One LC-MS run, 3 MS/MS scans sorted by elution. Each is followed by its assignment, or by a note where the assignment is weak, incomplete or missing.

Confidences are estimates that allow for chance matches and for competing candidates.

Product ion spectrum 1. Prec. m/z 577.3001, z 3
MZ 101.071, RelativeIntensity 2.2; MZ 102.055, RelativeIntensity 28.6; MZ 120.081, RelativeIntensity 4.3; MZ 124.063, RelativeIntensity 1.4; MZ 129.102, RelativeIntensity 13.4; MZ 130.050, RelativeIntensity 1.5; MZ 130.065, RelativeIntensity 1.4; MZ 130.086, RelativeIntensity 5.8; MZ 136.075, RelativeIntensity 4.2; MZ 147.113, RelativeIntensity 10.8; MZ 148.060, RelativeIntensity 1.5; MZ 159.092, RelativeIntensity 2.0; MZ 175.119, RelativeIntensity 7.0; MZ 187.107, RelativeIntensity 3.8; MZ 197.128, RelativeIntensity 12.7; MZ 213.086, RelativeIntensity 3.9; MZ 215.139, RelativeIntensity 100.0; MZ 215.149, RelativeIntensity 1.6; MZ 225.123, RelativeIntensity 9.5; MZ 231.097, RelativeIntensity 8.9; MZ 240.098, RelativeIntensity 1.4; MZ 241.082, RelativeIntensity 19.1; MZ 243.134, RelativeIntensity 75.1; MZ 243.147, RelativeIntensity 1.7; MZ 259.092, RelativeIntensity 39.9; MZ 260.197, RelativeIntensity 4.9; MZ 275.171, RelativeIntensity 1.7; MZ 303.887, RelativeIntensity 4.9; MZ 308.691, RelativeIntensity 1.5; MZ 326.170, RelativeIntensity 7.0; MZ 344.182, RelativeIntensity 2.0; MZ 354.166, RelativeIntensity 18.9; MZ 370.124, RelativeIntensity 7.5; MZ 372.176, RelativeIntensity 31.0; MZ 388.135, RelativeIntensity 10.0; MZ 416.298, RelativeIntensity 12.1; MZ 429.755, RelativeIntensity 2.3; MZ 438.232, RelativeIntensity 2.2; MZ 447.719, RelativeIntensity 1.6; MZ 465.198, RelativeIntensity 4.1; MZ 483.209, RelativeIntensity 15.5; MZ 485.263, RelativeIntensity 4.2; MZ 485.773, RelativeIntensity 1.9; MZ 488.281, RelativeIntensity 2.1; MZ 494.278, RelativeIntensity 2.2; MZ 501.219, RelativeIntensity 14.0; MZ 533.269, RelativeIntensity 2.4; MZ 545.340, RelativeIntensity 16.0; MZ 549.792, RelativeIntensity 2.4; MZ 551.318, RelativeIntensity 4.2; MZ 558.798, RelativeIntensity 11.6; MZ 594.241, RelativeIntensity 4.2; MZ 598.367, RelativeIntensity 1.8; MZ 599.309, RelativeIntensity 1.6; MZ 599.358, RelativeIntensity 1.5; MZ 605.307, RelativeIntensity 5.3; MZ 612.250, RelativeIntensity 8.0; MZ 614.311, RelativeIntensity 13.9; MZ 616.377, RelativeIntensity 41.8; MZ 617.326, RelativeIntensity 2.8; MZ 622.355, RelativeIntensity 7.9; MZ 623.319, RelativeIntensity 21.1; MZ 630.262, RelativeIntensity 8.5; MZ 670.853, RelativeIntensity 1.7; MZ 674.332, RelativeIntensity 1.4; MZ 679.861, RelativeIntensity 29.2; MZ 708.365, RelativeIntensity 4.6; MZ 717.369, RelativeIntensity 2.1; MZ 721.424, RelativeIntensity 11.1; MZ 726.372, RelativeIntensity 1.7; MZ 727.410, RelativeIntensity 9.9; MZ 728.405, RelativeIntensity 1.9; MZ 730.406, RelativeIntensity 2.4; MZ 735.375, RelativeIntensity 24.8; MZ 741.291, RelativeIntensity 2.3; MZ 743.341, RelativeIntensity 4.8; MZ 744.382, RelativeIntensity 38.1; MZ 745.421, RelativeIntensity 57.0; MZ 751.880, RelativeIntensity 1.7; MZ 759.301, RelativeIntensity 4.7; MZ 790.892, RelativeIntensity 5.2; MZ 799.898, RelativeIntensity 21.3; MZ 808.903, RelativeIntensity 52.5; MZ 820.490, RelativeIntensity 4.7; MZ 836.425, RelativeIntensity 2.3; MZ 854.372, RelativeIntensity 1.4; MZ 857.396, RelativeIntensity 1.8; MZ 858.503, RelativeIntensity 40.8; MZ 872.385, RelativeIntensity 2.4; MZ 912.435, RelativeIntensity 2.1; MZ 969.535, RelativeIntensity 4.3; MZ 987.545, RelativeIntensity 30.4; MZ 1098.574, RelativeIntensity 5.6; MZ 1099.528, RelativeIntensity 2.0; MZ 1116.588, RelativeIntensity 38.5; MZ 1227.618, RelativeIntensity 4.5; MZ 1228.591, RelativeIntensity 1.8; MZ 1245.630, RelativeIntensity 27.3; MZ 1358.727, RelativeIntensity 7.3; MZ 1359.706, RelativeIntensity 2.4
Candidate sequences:
* EQ[Deamidated]LLEEREEIAELK	0.70
Peak annotations: {"a1": 102.06, "y1-H2O": 129.10, "y1-NH3": 130.09, "y1": 147.11, "a2": 231.10, "b2-H2O": 241.08, "b2": 259.09, "y2": 260.20, "a3": 344.18, "b3-H2O": 354.17, "b3": 372.18, "b4": 485.26, "y8^2": 494.28, "y9-H2O^2": 549.79, "y9^2": 558.80, "y10^2": 623.32, "y11-H2O^2": 670.85, "y11^2": 679.86, "b6": 743.34, "y8-H2O": 969.54, "y8": 987.55, "y9-H2O": 1098.57, "y9": 1116.59, "y10-H2O": 1227.62, "y10": 1245.63, "y11": 1358.73}

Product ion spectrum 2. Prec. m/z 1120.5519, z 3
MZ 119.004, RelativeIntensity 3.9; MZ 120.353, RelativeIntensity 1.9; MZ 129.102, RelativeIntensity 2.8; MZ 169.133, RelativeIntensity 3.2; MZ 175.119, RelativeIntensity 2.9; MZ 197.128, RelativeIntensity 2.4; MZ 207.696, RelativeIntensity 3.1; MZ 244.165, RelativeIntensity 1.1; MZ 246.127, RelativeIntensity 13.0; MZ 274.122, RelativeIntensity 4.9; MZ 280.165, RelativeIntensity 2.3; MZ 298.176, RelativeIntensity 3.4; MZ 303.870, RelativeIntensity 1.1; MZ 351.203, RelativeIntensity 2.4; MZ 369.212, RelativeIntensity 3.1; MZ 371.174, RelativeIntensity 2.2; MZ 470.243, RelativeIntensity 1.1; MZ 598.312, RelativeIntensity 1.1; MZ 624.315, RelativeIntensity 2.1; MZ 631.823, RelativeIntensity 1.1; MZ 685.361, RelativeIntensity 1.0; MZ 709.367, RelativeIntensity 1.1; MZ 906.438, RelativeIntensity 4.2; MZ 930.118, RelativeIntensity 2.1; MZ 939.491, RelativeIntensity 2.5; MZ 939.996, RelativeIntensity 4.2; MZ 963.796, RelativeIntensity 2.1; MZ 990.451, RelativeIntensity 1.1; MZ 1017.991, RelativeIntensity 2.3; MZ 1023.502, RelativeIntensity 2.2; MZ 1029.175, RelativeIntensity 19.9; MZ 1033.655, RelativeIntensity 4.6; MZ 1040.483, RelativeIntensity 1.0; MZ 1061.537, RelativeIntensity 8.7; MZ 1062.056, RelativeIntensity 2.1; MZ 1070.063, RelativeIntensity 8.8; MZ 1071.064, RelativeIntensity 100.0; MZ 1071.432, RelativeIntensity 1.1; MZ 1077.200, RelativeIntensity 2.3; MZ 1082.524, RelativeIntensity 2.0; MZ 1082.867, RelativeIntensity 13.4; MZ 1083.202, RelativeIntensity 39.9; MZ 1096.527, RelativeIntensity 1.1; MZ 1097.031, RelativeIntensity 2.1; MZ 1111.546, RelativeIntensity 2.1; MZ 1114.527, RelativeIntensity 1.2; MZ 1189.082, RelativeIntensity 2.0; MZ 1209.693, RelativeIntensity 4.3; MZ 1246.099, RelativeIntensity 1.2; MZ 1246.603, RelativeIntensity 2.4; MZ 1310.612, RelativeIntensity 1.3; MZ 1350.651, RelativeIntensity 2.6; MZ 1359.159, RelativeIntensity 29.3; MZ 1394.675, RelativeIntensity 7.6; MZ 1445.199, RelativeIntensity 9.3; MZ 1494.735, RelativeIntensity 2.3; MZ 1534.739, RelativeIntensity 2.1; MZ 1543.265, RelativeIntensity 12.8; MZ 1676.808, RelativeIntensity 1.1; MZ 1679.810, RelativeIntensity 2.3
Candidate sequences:
* C[Carbamidomethyl]LPVTAPENGKIVSSAMEPDREYHFGQAVR selected as M+1	0.90
Mods: carbamidomethylation on C1
Protein's organism: Homo sapiens
Peak annotations: {"y1": 175.12, "a2": 246.13, "b2": 274.12, "int(PVT-H2O)": 280.17, "int(PVT)": 298.18, "int(PVTA)": 369.21, "b3": 371.17, "b4": 470.24, "b6-H2O": 624.32, "y10^2": 631.82, "y17^2": 990.45, "y28^3": 1029.18, "b20-NH3^2": 1040.48, "y19^2": 1096.53, "y19^2 13C": 1097.03, "parent-NH3^3": 1114.53, "y21^2": 1189.08, "y22^2": 1246.10, "y22^2 13C": 1246.60, "y24-NH3^2": 1350.65, "y24^2": 1359.16, "y25^2": 1394.68, "y26^2": 1445.20, "y27^2": 1494.74, "y28^2": 1543.27, "parent^2": 1679.81}

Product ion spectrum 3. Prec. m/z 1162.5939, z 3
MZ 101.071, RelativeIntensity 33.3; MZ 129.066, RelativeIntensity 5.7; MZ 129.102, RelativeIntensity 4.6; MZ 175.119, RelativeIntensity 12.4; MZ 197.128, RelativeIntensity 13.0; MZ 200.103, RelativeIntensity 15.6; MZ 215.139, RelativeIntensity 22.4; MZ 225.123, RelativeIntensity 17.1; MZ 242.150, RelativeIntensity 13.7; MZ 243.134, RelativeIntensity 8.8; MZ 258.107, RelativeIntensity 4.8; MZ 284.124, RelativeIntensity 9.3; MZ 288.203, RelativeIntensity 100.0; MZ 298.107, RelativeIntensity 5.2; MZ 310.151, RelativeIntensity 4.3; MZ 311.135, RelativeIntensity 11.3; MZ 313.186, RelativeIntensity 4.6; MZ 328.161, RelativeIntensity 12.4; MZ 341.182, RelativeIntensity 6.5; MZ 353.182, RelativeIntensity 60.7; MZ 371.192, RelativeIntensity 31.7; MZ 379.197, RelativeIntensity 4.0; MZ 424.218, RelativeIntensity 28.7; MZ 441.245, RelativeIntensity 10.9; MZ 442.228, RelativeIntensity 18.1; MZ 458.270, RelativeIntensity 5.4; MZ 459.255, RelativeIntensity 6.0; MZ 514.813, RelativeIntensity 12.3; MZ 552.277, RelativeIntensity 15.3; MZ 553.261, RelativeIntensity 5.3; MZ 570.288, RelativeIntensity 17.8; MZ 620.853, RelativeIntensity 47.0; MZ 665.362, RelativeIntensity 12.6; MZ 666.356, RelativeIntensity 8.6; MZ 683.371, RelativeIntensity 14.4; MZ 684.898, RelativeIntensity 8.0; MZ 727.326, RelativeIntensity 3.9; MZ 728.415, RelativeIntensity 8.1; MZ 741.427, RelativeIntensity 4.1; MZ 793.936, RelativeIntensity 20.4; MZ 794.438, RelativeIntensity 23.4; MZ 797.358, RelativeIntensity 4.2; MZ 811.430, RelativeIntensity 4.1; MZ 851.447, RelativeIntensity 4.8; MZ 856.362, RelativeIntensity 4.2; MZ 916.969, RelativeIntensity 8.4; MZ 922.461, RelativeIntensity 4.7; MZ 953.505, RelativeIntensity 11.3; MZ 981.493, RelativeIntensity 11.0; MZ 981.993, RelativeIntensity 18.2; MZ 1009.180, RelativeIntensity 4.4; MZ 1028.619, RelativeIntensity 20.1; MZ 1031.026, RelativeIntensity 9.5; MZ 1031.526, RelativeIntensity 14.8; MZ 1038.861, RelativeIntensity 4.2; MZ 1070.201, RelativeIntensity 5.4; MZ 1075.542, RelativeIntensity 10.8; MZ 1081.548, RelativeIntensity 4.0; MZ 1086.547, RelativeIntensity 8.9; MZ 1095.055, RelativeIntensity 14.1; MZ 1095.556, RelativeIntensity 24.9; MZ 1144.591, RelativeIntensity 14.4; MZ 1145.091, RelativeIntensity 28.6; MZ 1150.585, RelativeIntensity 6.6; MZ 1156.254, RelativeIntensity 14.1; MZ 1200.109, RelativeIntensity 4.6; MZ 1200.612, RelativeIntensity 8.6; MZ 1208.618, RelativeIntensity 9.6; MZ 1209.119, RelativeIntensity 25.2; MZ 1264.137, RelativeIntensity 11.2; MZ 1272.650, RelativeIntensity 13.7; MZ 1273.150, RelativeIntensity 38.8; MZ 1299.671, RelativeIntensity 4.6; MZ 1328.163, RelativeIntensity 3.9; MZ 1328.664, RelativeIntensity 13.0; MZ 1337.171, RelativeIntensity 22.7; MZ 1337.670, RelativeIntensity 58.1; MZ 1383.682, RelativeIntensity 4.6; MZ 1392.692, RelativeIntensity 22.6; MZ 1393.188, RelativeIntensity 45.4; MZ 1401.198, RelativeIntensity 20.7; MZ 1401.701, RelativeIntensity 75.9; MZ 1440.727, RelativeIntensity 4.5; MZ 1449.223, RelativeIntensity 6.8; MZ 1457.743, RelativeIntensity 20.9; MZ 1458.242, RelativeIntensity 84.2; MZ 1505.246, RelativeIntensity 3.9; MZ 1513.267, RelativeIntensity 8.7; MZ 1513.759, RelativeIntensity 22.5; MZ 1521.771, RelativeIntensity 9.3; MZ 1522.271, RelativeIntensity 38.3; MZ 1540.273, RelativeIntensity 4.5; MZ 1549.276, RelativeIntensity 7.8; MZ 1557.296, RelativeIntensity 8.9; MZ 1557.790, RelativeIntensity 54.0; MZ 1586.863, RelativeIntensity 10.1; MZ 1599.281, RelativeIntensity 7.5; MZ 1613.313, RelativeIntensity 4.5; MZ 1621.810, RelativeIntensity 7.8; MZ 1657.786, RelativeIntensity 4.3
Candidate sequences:
* ELQAQLQEQQVQVEMDMSKPDLTAALRDIR selected as M+2	0.95
Mods: none
Protein's organism: Homo sapiens
Peak annotations: {"imm. Q": 101.07, "y1": 175.12, "int(QA)": 200.10, "a2": 215.14, "b2-H2O": 225.12, "int(LQ)": 242.15, "b2": 243.13, "int(QE)": 258.11, "y2": 288.20, "int(LQA)": 313.19, "int(QAQ)": 328.16, "int(KPD)": 341.18, "b3-H2O": 353.18, "b3": 371.19, "b4-H2O": 424.22, "int(LQAQ)": 441.25, "b4": 442.23, "y8^2": 458.27, "y9^2": 514.81, "b5-H2O": 552.28, "b5-NH3": 553.26, "b5": 570.29, "y11^2": 620.85, "b6-H2O": 665.36, "b6": 683.37, "y12^2": 684.90, "y13^2": 728.42, "y14^2": 793.94, "y14^2 13C": 794.44, "b7": 811.43, "y15^2": 851.45, "y16^2": 916.97, "b8-H2O": 922.46, "y17^2": 981.49, "y17^2 13C": 981.99, "y9": 1028.62, "y18^2": 1031.03, "y18^2 13C": 1031.53, "y19-NH3^2": 1086.55, "y19^2": 1095.06, "y19^2 13C": 1095.56, "y20^2": 1144.59, "y20^2 13C": 1145.09, "parent-NH3^3": 1156.25, "y21-NH3^2": 1200.11, "y21-NH3^2 13C": 1200.61, "y21^2": 1208.62, "y21^2 13C": 1209.12, "y22-NH3^2": 1264.14, "y22^2": 1272.65, "y22^2 13C": 1273.15, "y23-H2O^2": 1328.16, "y23-NH3^2": 1328.66, "y23^2": 1337.17, "y23^2 13C": 1337.67, "y24-NH3^2": 1392.69, "y24-NH3^2 13C": 1393.19, "y24^2": 1401.20, "y24^2 13C": 1401.70, "y25-NH3^2": 1449.22, "y25^2": 1457.74, "y25^2 13C": 1458.24, "y26-NH3^2": 1513.27, "y26-NH3^2 13C": 1513.76, "y26^2": 1521.77, "y26^2 13C": 1522.27, "y27^2": 1557.30, "y27^2 13C": 1557.79, "y14": 1586.86}

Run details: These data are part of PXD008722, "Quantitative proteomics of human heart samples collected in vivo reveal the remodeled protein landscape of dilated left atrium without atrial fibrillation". organism=Homo sapiens. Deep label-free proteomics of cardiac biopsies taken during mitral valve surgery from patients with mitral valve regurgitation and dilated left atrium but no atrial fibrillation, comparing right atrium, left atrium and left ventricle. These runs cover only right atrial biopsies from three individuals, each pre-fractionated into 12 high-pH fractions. The sample: material: right atrium biopsy; clinical group: mitral valve regurgitation; fraction: 8. Digestion of the proteins employed trypsin. Spectra from Q Exactive, fragmentation method HCD.